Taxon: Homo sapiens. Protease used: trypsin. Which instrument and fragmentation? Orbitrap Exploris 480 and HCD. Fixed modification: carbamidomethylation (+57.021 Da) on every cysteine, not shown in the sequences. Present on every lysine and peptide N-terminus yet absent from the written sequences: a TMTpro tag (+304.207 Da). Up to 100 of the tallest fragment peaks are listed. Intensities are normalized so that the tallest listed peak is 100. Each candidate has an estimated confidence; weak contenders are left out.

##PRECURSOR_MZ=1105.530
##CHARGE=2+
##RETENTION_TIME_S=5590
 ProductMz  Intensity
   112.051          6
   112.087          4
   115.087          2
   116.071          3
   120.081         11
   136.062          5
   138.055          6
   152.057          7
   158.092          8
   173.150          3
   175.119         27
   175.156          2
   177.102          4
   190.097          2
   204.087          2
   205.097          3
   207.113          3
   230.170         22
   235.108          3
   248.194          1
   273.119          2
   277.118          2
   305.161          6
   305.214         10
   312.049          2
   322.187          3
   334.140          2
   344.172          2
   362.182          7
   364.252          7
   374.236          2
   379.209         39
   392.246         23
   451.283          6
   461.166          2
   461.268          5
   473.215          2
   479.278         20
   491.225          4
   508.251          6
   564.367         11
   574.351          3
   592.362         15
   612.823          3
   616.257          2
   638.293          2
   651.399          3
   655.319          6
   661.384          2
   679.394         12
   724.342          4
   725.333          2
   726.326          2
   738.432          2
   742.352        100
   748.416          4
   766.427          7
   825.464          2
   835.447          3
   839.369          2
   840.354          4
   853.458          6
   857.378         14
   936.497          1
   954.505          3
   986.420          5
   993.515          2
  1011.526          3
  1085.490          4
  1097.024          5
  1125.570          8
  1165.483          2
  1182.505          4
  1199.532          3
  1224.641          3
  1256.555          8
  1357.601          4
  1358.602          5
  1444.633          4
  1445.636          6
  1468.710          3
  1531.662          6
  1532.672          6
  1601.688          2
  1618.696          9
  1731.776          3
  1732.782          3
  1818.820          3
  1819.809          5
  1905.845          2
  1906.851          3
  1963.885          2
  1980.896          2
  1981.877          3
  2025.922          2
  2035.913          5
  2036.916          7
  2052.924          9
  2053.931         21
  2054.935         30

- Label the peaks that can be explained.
  175.119  y1
322.187  y2
379.209  y3
508.251  y4
655.319  y5
742.352  y6
857.378  y7
986.420  y8
1085.490  y9
1199.532  y10
1256.555  y11
1357.601  y12
1444.633  y13
1531.662  y14
1618.696  y15
1731.776  y16
1818.820  y17
392.246  b1
479.278  b2
592.362  b3
679.394  b4
766.427  b5
853.458  b6
954.505  b7
1011.526  b8
1125.570  b9
1224.641  b10
1468.710  b12
158.092  y1-NH3
305.161  y2-NH3
362.182  y3-NH3
491.225  y4-NH3
638.293  y5-NH3
724.342  y6-H2O
839.369  y7-H2O
840.354  y7-NH3
1182.505  y10-NH3
461.268  b2-H2O
574.351  b3-H2O
661.384  b4-H2O
748.416  b5-H2O
835.447  b6-H2O
936.497  b7-H2O
993.515  b8-H2O
364.252  a1
451.283  a2
564.367  a3
651.399  a4
738.432  a5
825.464  a6
1097.024  p-NH3^2
177.102  internal GF-CO
205.097  internal GF
207.113  internal SF-CO
235.108  internal SF
273.119  internal TGN
277.118  internal FE
334.140  internal FEG
112.087  immonium R-NH3
120.081  immonium F
305.214  cleaved tag
1358.602  y12 M+1
1445.636  y13 M+1
1532.672  y14 M+1
1732.782  y16 M+1
1819.809  y17 M+1

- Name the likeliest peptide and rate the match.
  SSLSSSTGNVEDSFEGFR
Chance of being right: 0.99
Could also be: nothing close

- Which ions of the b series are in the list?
  b1, b2, b3, b4, b5, b6, b7, b8, b9, b10 and b12.

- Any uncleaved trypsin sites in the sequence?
  There are none.

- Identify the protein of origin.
  Isoform 6 of PDZ and LIM domain protein 5 (PDLIM5, Q96HC4-6), residues 243 to 260.